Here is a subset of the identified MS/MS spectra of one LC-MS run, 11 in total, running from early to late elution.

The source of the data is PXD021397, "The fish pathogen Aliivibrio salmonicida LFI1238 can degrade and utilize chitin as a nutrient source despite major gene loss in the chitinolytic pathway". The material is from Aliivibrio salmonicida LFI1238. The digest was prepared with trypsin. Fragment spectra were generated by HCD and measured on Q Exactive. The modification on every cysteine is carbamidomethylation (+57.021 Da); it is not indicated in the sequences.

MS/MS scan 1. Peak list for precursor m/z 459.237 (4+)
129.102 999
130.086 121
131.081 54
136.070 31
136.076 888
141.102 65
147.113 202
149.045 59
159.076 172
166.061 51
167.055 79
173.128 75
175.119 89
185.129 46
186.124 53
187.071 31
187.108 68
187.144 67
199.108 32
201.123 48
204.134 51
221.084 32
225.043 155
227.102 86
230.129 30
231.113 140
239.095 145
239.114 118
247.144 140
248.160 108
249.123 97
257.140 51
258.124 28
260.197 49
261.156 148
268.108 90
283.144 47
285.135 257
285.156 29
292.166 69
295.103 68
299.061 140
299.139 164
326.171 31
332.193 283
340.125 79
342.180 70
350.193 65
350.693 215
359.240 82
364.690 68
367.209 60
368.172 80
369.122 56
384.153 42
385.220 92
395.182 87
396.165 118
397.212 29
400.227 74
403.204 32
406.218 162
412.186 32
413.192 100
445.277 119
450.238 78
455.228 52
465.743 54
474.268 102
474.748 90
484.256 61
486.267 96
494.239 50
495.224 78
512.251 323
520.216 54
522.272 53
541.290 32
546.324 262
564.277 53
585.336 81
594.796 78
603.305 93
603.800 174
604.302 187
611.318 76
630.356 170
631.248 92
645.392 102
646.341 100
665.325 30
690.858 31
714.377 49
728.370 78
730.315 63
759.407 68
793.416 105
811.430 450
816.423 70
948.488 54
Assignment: KYYGVQFHPEVTHTK
Assignment confidence: 0.99
PTMs: none
Bonds covered: 12 of 14
Taxon: Aliivibrio salmonicida
Annotated peaks:
129.10	y1-H2O+
130.09	y1-NH3+
136.08	imm Y
147.11	y1+
248.16	y2+
285.16	internal-GVQ
292.17	b2+
326.17	internal-PEV
367.21	y3-H2O+
384.15	internal-YYG
385.22	y3+
397.21	y7-H2O++
406.22	y7++
413.19	internal-QFH
455.23	b3+
465.74	y8-H2O++
474.75	y8++
484.26	a4+
486.27	y4+
494.24	b4-H2O+
495.22	b4-NH3+
512.25	b4+
564.28	internal-PEVTH
585.34	y5+
603.31	y10-H2O++
603.80	y10-NH3++
604.30	y10-NH3++ isotope
611.32	b5+
665.33	internal-PEVTHT
714.38	y6+
793.42	y7-H2O+
811.43	y7+
948.49	y8+
Another precursor seems to contribute: HKVEAYVTIAGGK/3 at m/z 458.26, with y2+ 204.13, y3+ 261.16, y4+ 332.19, y5+ 445.28, y6+ 546.32, y7+ 645.39, b6+ 728.37

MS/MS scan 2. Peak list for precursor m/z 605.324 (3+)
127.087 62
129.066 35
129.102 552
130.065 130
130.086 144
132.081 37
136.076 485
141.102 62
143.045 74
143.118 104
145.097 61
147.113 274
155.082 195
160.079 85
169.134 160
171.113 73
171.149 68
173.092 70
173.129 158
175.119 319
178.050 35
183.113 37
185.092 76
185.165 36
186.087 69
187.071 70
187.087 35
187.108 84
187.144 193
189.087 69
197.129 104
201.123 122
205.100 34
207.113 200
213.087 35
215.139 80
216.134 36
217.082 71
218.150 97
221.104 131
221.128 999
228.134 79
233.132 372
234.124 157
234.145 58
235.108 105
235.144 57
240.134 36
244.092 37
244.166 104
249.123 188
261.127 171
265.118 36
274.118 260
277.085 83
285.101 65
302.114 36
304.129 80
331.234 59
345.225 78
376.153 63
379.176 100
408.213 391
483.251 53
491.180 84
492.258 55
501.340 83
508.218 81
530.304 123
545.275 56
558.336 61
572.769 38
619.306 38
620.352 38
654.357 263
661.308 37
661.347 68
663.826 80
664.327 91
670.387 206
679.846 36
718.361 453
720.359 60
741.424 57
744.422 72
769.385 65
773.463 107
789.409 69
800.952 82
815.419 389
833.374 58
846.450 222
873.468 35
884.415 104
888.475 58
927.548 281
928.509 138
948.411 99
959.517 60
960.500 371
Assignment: KIGVLTSGGDAPGMNAAVR
Assignment confidence: 0.90
PTMs: none
Bonds covered: 7 of 18
Taxon: Aliivibrio salmonicida
Annotated peaks:
141.10	b3-H2O++
175.12	y1+
345.23	y3+
408.21	y8++
530.30	y5+
661.35	y6+
718.36	y7+
815.42	y8+
928.51	b10+

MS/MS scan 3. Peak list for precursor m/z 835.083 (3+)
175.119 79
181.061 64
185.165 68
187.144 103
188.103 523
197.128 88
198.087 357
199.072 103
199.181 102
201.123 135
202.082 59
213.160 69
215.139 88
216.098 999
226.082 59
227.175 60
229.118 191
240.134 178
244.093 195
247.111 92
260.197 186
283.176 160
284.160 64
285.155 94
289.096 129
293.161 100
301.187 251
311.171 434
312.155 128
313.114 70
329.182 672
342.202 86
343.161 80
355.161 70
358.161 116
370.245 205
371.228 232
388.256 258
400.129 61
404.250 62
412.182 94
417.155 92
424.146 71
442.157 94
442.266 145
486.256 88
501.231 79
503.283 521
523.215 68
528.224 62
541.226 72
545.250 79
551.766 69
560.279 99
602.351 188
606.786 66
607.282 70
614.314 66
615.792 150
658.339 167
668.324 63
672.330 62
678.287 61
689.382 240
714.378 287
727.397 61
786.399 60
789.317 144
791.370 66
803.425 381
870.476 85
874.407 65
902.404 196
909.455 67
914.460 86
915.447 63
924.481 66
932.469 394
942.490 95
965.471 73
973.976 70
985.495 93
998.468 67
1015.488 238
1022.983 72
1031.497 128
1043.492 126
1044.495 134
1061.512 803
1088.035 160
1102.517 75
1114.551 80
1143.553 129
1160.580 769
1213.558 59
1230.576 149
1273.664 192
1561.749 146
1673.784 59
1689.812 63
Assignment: NTLLDEKQCQIVEENSVDQIK
Assignment confidence: 0.99
PTMs: only the fixed ones
Bonds covered: 18 of 20
Taxon: Aliivibrio salmonicida
Annotated peaks:
185.17	internal-IV-CO
187.14	internal-TL-CO
188.10	a2+
197.13	internal-TL-H2O
198.09	b2-H2O+
199.07	b2-NH3+
199.18	internal-LL-CO
201.12	internal-LD-CO
202.08	internal-NS
213.16	internal-IV
215.14	internal-TL
216.10	b2+
226.08	internal-EN-H2O
227.18	internal-LL
229.12	internal-LD
244.09	internal-EN
260.20	y2+
289.10	internal-QC
301.19	a3+
311.17	b3-H2O+
312.16	b3-NH3+
329.18	b3+
342.20	internal-LLD
343.16	internal-VDQ
358.16	internal-LDE
370.25	y3-H2O+
371.23	y3-NH3+
388.26	y3+
417.16	internal-QCQ
442.27	b4+
486.26	y4-NH3+
501.23	internal-DEKQ
503.28	y4+
545.25	internal-KQCQ
551.77	b9++
602.35	y5+
606.79	b10-H2O++
607.28	b10-NH3++
615.79	b10++
668.32	b6-H2O+
672.33	b11++
689.38	y6+
803.43	y7+
909.46	y15++
914.46	y8-H2O+
915.45	y8-NH3+
924.48	b8-H2O+
932.47	y8+
942.49	b8+
965.47	y16-NH3++
973.98	y16++
1022.98	y17-NH3++
1031.50	y17++
1043.49	y9-H2O+
1044.50	y9-H2O+ isotope
1061.51	y9+
1088.04	y18++
1102.52	b9+
1143.55	y10-NH3+
1160.58	y10+
1213.56	b10-NH3+
1230.58	b10+
1273.66	y11+
1561.75	y13+
1689.81	y14+

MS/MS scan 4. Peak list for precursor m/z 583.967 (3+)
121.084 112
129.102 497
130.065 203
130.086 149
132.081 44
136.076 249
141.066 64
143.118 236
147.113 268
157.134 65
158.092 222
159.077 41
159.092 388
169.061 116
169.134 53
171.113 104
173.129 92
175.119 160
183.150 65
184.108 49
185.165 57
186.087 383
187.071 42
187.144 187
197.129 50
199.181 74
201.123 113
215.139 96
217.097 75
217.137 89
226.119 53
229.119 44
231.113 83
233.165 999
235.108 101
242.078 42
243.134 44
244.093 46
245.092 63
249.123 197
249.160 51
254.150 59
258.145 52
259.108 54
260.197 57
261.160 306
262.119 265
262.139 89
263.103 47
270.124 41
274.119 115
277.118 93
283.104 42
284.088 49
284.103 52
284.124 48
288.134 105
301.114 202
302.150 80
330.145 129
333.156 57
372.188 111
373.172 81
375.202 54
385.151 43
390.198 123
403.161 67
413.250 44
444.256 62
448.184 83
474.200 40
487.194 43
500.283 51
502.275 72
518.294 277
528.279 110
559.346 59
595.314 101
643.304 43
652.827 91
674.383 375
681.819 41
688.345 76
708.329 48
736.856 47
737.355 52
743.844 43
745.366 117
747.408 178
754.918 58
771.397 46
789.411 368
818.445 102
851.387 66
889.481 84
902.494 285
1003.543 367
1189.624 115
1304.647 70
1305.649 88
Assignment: IFNADWTIDGVKQDK
Assignment confidence: 0.99
PTMs: none
Bonds covered: 12 of 14
Taxon: Aliivibrio salmonicida
Annotated peaks:
129.10	y1-H2O+
130.09	y1-NH3+
147.11	y1+
158.09	internal-NA-CO
159.08	internal-AD-CO
159.09	imm W
186.09	internal-NA
187.07	internal-AD
187.14	internal-TI-CO
197.13	internal-TI-H2O
201.12	internal-ID-CO
215.14	internal-TI
229.12	internal-ID
233.17	a2+
244.09	internal-QD
261.16	b2+
262.12	internal-FN
262.14	y2+
270.12	internal-WT-H2O
288.13	internal-WT
301.11	internal-NAD
333.16	internal-FNA
372.19	y3-H2O+
373.17	y3-NH3+
375.20	b3+
385.15	internal-DWT-H2O
390.20	y3+
403.16	internal-DWT
413.25	internal-GVKQ
448.18	internal-FNAD
474.20	internal-ADWT
487.19	internal-NADW
500.28	y4-H2O+
502.28	y9++
518.29	y4+
595.31	y10++
652.83	y11++
674.38	y6+
688.35	y12++
736.86	y13-NH3++
737.36	y13-NH3++ isotope
745.37	y13++
771.40	y7-H2O+
789.41	y7+
902.49	y8+
1003.54	y9+
1189.62	y10+
1304.65	y11+
1305.65	y11+ isotope

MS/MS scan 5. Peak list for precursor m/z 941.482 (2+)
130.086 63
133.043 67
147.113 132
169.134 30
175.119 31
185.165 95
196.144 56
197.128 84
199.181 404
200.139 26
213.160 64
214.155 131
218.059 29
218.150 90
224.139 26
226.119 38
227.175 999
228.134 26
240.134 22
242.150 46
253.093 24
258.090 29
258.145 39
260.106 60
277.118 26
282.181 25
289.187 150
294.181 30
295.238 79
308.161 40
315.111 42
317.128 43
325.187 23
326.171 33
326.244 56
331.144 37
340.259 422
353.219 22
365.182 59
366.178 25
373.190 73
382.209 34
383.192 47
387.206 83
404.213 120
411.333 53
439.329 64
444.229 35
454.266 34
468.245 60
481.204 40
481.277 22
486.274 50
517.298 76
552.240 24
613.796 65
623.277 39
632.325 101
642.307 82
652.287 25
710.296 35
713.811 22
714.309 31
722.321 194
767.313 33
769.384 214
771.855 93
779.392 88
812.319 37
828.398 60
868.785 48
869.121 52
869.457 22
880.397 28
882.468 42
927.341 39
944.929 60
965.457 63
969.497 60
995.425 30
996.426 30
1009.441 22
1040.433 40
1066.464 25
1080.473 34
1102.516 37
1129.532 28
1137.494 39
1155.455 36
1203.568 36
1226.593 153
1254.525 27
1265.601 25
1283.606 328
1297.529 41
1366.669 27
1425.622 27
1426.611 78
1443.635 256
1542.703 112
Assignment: LLIVCGPCSIHDIDAAK
Assignment confidence: 0.99
PTMs: only the fixed ones
Bonds covered: 15 of 16
Taxon: Aliivibrio salmonicida
Annotated peaks:
130.09	y1-NH3+
133.04	imm C(cam)
147.11	y1+
185.17	internal-IV-CO
199.18	a2+
200.14	y2-H2O+
213.16	internal-IV
218.06	internal-CG
218.15	y2+
227.18	b2+
253.09	internal-HD
258.09	internal-PC
260.11	internal-VC
289.19	y3+
315.11	internal-CGP
317.13	internal-VCG
326.24	internal-LIV
340.26	b3+
366.18	internal-IHD
373.19	internal-IVC
404.21	y4+
411.33	a4+
439.33	b4+
481.20	internal-HDID
486.27	internal-LIVC
517.30	y5+
613.80	y11++
632.33	y6+
642.31	y12++
710.30	internal-PCSIHD
713.81	y13-NH3++
714.31	y13-NH3++ isotope
722.32	y13++
769.38	y7+
771.86	y14++
828.40	y15++
882.47	y8+
969.50	y9+
1129.53	y10+
1226.59	y11+
1265.60	y12-H2O+
1283.61	y12+
1425.62	y13-H2O+
1426.61	y13-NH3+
1443.64	y13+
1542.70	y14+
Another precursor seems to contribute: QITGVFECPNSNCITHGEPVDSSFK/3 at m/z 941.76, with b2+ 242.15, y2+ 294.18, y4+ 468.25, y7+ 779.39, y9+ 965.46, y10+ 1102.52, y11+ 1203.57

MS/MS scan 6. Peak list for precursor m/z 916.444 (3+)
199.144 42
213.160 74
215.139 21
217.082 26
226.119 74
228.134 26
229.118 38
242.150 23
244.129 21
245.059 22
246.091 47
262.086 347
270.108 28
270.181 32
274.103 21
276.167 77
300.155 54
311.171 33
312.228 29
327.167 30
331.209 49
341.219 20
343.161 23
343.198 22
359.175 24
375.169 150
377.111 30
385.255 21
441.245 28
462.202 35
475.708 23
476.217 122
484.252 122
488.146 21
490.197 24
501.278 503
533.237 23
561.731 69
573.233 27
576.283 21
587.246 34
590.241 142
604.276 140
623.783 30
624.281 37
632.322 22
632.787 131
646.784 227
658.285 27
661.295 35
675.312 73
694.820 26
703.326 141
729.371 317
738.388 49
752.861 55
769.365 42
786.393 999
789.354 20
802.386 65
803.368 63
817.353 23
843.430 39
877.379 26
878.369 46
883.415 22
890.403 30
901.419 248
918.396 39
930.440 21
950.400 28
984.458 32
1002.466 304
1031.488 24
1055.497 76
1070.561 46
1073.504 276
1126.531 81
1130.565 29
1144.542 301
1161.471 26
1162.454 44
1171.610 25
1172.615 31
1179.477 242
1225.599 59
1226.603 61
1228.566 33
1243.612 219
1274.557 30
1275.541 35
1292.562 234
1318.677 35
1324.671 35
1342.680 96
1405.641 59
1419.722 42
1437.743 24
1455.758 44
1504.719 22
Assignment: NM[Oxidation]ITGAAQM[Oxidation]DGGILVVAATDGPMPQTR
Assignment confidence: 0.99
PTMs: oxidation on M2 and oxidation on M9
Bonds covered: 21 of 26
Taxon: Aliivibrio salmonicida
Annotated peaks:
199.14	internal-VV
213.16	internal-LV
215.14	internal-IT
217.08	internal-TD
226.12	internal-PQ
228.13	internal-GGI
242.15	internal-VAA
244.13	internal-AAT
245.06	b2-NH3+
262.09	b2+
270.11	internal-DGP
270.18	internal-VVA
274.10	internal-TDG
276.17	y2+
311.17	b3-CH4SO+
312.23	internal-LVV
327.17	internal-PQT
341.22	internal-GGIL
343.16	internal-DGGI
343.20	internal-ITGA
375.17	b3+
377.11	internal-M[Oxidation]DGG
476.22	b4+
484.25	y4-NH3+
501.28	y4+
533.24	b5+
576.28	a6+
587.25	b6-NH3+
604.28	b6+
632.32	y5+
658.29	b7-NH3+
675.31	b7+
729.37	y6+
769.37	y7-NH3+
786.39	y7+
803.37	b8+
883.42	y8-H2O+
901.42	y8+
950.40	b9+
984.46	y9-H2O+
1002.47	y9+
1055.50	y10-H2O+
1073.50	y10+
1126.53	y11-H2O+
1144.54	y11+
1161.47	b12-H2O+
1162.45	b12-NH3+
1179.48	b12+
1225.60	y12-H2O+
1226.60	y12-H2O+ isotope
1228.57	b13-CH4SO+
1243.61	y12+
1274.56	b13-H2O+
1275.54	b13-NH3+
1292.56	b13+
1324.67	y13-H2O+
1342.68	y13+
1405.64	b14+
1437.74	y14-H2O+
1455.76	y14+
1504.72	b15+

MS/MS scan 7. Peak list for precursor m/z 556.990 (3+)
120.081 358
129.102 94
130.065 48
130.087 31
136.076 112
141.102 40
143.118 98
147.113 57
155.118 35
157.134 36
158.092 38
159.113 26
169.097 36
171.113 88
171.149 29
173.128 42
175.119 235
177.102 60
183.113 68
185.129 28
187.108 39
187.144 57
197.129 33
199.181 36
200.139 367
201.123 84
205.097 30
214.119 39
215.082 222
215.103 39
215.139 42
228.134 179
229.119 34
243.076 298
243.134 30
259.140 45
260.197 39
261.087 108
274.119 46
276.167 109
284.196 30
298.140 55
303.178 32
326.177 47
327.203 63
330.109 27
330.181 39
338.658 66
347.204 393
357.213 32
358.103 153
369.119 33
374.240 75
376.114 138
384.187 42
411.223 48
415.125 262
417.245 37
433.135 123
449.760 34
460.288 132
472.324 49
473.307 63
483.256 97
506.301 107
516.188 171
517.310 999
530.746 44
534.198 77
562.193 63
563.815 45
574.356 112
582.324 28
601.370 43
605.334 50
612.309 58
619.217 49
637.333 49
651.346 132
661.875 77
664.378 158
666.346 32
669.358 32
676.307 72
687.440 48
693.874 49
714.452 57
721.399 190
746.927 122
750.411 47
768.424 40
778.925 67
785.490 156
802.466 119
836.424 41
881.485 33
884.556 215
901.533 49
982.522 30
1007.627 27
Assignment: VPTANVSVVDLTVNLK
Assignment confidence: 0.90
PTMs: none
Bonds covered: 12 of 15
Taxon: Aliivibrio salmonicida
Annotated peaks:
129.10	y1-H2O+
130.09	y1-NH3+
147.11	y1+
197.13	b2+
260.20	y2+
357.21	y3-NH3+
374.24	y3+
473.31	y4+
483.26	b5+
574.36	y5+
582.32	b6+
651.35	b7-H2O+
669.36	b7+
687.44	y6+
750.41	b8-H2O+
768.42	b8+
802.47	y7+
901.53	y8+
982.52	b10+

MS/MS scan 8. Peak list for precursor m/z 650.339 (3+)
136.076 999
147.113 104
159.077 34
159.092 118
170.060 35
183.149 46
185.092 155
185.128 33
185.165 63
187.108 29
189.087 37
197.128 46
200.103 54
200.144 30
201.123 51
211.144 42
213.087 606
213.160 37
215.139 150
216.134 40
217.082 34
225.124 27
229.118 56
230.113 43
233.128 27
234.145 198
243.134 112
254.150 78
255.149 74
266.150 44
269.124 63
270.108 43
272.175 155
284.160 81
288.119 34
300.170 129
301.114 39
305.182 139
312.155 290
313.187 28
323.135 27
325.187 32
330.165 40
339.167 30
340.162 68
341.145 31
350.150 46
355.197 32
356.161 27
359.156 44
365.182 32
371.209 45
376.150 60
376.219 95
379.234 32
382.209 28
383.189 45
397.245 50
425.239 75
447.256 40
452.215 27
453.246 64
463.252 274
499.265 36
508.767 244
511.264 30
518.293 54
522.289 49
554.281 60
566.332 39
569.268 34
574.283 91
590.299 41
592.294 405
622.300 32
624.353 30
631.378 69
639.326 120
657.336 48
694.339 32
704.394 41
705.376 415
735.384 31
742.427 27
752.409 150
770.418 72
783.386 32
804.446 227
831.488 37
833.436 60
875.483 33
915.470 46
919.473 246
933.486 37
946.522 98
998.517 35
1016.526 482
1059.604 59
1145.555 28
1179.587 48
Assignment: WLAQGTIYPDVIESAASK
Assignment confidence: 0.99
PTMs: none
Bonds covered: 15 of 17
Taxon: Aliivibrio salmonicida
Annotated peaks:
136.08	imm Y
147.11	y1+
159.08	internal-GT
159.09	imm W
185.09	internal-PD-CO
185.13	internal-LA
185.17	internal-VI-CO
189.09	internal-ES-CO
197.13	internal-TI-H2O
200.10	internal-AQ
213.09	internal-PD
213.16	internal-VI
215.14	internal-TI
216.13	y2-H2O+
217.08	internal-ES
225.12	internal-IE-H2O
230.11	internal-SAA
234.15	y2+
243.13	internal-IE
270.11	internal-ESA-H2O
272.18	a2+
288.12	internal-ESA
300.17	b2+
305.18	y3+
312.16	internal-PDV
313.19	internal-LAQ
330.17	internal-IES
359.16	internal-ESAA
371.21	b3+
376.15	internal-YPD
376.22	y4+
425.24	internal-PDVI
463.25	y5+
499.27	b4+
508.77	y10++
554.28	internal-PDVIE
574.28	y6-H2O+
590.30	y11++
592.29	y6+
639.33	b6-H2O+
657.34	b6+
705.38	y7+
742.43	a7+
752.41	b7-H2O+
770.42	b7+
804.45	y8+
915.47	b8-H2O+
919.47	y9+
933.49	b8+
998.52	y10-H2O+
1016.53	y10+
1145.56	b10+
1179.59	y11+

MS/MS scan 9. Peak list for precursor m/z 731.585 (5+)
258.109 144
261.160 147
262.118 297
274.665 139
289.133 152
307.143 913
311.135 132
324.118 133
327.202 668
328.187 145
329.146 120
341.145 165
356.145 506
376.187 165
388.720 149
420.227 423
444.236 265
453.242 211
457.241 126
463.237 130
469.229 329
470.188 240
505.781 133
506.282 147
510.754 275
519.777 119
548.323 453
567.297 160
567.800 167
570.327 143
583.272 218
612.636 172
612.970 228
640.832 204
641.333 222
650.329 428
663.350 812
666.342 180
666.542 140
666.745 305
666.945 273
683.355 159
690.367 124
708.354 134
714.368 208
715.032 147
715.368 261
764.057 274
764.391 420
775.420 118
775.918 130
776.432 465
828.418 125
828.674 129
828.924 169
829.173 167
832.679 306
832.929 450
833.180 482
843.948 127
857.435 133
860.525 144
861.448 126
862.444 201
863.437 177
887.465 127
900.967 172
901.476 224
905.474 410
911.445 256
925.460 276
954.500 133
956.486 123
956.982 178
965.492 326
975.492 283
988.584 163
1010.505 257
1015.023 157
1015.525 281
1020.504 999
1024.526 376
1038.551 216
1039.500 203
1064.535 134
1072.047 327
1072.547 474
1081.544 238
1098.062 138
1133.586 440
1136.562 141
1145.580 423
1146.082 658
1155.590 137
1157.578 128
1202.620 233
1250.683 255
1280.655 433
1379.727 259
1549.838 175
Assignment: LVNPEELKEQAIFNVENHGIVFIDEIDKICK
Assignment confidence: 0.99
PTMs: only the fixed ones
Bonds covered: 19 of 30
Taxon: Aliivibrio salmonicida
Annotated peaks:
258.11	internal-EQ
261.16	internal-IF
262.12	internal-FN
274.67	y4++
289.13	y2-H2O+
307.14	y2+
311.14	internal-EQA-H2O
327.20	b3+
329.15	internal-EQA
341.15	internal-NPE
356.15	internal-PEE
376.19	internal-FID
388.72	y6++
420.23	y3+
444.24	y7-H2O++
453.24	y7++
457.24	internal-KEQA
469.23	internal-PEEL
470.19	internal-NPEE
510.75	y8++
548.32	y4+
567.30	y9++
567.80	y9++ isotope
640.83	y10++
641.33	y10++ isotope
663.35	y5+
666.34	y28^5
666.54	y28^5 isotope
666.75	y28^5 2nd isotope
666.95	y28^5 3rd isotope
690.37	y11++
715.03	y18+++
715.37	y18+++ isotope
764.06	y19+++
764.39	y19+++ isotope
775.42	y13++
775.92	y13++ isotope
776.43	y6+
843.95	y14++
887.47	y7-H2O+
900.97	y15++
901.48	y15++ isotope
905.47	y7+
956.49	y16-H2O++
956.98	y16-NH3++
965.49	y16++
1015.02	y17++
1015.53	y17++ isotope
1020.50	y8+
1072.05	y18++
1072.55	b19-H2O++
1081.54	b19++
1133.59	y9+
1145.58	y19++
1146.08	y19++ isotope
1280.66	y10+
1379.73	y11+
1549.84	y13+

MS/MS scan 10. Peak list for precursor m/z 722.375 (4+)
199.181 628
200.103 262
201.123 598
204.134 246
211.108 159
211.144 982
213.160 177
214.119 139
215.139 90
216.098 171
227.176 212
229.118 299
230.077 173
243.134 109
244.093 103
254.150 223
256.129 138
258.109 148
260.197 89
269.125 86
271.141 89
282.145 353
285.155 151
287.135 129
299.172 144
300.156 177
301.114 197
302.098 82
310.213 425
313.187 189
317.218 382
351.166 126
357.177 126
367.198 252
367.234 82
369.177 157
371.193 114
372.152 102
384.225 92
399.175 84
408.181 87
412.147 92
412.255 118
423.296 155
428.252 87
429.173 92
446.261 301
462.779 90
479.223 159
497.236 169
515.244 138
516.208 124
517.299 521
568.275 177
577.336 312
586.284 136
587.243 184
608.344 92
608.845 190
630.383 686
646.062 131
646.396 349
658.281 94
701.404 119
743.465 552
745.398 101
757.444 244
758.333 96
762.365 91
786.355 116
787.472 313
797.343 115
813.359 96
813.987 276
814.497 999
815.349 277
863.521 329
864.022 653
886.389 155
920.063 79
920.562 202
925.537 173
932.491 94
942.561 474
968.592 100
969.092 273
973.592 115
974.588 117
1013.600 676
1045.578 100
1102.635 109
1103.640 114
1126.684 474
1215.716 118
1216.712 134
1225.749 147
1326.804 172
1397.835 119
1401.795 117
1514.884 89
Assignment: EVASQANDAAGDGTTTATVLAQAIIAEGLK
Assignment confidence: 0.99
PTMs: none
Bonds covered: 19 of 29
Taxon: Aliivibrio salmonicida
Annotated peaks:
199.18	internal-II-CO
200.10	internal-QA
201.12	a2+
211.11	b2-H2O+
213.16	internal-VL
216.10	internal-SQ
227.18	internal-II
229.12	b2+
230.08	internal-ND
244.09	internal-AGD
258.11	internal-DAA
260.20	y2+
269.13	internal-ASQ-H2O
271.14	internal-AQA
282.15	b3-H2O+
287.14	internal-ASQ
300.16	b3+
301.11	internal-AND
313.19	internal-LAQ
317.22	y3+
369.18	b4-H2O+
371.19	internal-IAEG
372.15	internal-ANDA
384.23	internal-LAQA
412.26	internal-VLAQ
428.25	y4-H2O+
429.17	internal-QAND
446.26	y4+
462.78	y9-H2O++
497.24	b5-H2O+
515.24	b5+
517.30	y5+
568.28	b6-H2O+
586.28	b6+
630.38	y6+
743.47	y7+
797.34	b8-H2O+
814.50	y8+
815.35	b8+
886.39	b9+
925.54	y9-NH3+
942.56	y9+
1013.60	y10+
1126.68	y11+
1225.75	y12+
1326.80	y13+
1397.84	y14+

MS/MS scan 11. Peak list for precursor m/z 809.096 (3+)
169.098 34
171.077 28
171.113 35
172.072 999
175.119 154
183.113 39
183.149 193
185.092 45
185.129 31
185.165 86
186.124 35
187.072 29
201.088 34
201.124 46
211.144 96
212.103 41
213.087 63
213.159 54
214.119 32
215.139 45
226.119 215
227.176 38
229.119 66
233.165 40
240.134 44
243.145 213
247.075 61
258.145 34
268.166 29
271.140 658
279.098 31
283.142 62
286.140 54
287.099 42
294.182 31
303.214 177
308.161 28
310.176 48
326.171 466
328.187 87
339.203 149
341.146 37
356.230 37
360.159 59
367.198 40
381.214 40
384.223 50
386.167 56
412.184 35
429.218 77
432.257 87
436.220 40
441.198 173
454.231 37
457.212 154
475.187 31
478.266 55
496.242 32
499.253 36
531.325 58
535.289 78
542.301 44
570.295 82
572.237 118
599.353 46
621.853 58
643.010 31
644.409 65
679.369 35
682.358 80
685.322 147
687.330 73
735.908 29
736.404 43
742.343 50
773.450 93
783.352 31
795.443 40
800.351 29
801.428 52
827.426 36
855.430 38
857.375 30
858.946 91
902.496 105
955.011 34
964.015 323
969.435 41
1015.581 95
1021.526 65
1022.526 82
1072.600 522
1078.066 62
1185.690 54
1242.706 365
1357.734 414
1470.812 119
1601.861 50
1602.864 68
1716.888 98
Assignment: GNVLDPIDMIDGIGLEELVEKR
Assignment confidence: 0.99
PTMs: none
Bonds covered: 19 of 21
Taxon: Aliivibrio salmonicida
Annotated peaks:
171.11	internal-GI
172.07	b2+
175.12	y1+
183.15	internal-PI-CO
185.09	internal-DP-CO
185.17	internal-VL-CO
186.12	internal-NV-CO
201.12	internal-LD-CO
211.14	internal-PI
213.09	internal-DP
213.16	internal-VL
214.12	internal-NV
229.12	internal-LD
240.13	internal-EK-H2O
243.15	a3+
247.08	internal-DM
258.15	internal-EK
271.14	b3+
286.14	internal-IDG
303.21	y2+
326.17	internal-LDP
328.19	internal-VLD
356.23	a4+
360.16	internal-IDM
367.20	b4-NH3+
384.22	b4+
432.26	y3+
441.20	internal-DPID
457.21	internal-PIDM
475.19	internal-DMID
499.25	b5+
531.33	y4+
570.30	internal-PIDMI
621.85	y11++
644.41	y5+
679.37	y12++
685.32	internal-PIDMID
735.91	y13++
736.40	y13++ isotope
773.45	y6+
801.43	y14++
858.95	y15++
902.50	y7+
955.01	y17-H2O++
964.02	y17++
1015.58	y8+
1021.53	y18++
1072.60	y9+
1078.07	y19++
1185.69	y10+
1242.71	y11+
1357.73	y12+
1470.81	y13+
1601.86	y14+
1602.86	y14+ isotope
1716.89	y15+